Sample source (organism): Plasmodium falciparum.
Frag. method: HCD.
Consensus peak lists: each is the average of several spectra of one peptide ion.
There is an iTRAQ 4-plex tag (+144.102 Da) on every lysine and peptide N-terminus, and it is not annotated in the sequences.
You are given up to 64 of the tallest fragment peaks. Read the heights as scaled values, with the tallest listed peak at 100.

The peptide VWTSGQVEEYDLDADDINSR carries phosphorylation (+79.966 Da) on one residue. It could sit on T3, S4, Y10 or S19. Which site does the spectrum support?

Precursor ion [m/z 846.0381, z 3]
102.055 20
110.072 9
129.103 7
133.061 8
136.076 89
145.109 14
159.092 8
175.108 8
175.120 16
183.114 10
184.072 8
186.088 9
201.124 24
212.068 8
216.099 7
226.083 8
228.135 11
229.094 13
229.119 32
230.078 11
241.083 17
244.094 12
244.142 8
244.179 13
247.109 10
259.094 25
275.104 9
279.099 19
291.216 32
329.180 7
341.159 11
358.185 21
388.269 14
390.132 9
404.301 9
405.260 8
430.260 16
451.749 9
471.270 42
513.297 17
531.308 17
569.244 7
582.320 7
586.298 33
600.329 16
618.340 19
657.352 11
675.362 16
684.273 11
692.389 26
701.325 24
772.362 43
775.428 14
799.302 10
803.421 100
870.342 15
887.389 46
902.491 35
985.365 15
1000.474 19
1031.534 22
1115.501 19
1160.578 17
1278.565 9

The signal assigned to y5 at 684.273, y7 at 870.342 and y8 at 985.365 is compatible with S19 and not with Y10. S19 fits b6 at 803.421, b7 at 902.491 and b8 at 1031.534; the alternative, S4, fails to. Judged by b6 at 803.421, b7 at 902.491 and b8 at 1031.534, the fit is to S19 and not to T3. Assigned site S19: VWTSGQVEEYDLDADDINS[+79.9663]R.

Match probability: 0.99
What each peak is: E immonium at 102.055; Y immonium at 136.076; whole tag at 145.109; W immonium at 159.092; y1 at 175.120; int GQ at 186.088; int VE-CO at 201.124; int QV at 228.135; int VE at 229.119; int EE-H2O at 241.083; y2-H3PO4 at 244.142; b1 at 244.179; int EE at 259.094; int YD at 279.099; y3-H3PO4 at 358.185; b2 at 430.260; y4-H3PO4 at 471.270; b3-H2O at 513.297; b3 at 531.308; y4 at 569.244; y5-H3PO4 at 586.298; b4-H2O at 600.329; b4 at 618.340; b5-H2O at 657.352; b5 at 675.362; y5 at 684.273; y6-H3PO4 at 701.325; y7-H3PO4 at 772.362; a6 at 775.428; y6 at 799.302; b6 at 803.421; y7 at 870.342; y8-H3PO4 at 887.389; b7 at 902.491; y8 at 985.365; y9-H3PO4 at 1000.474; b8 at 1031.534; y10-H3PO4 at 1115.501; b9 at 1160.578; y11-H3PO4 at 1278.565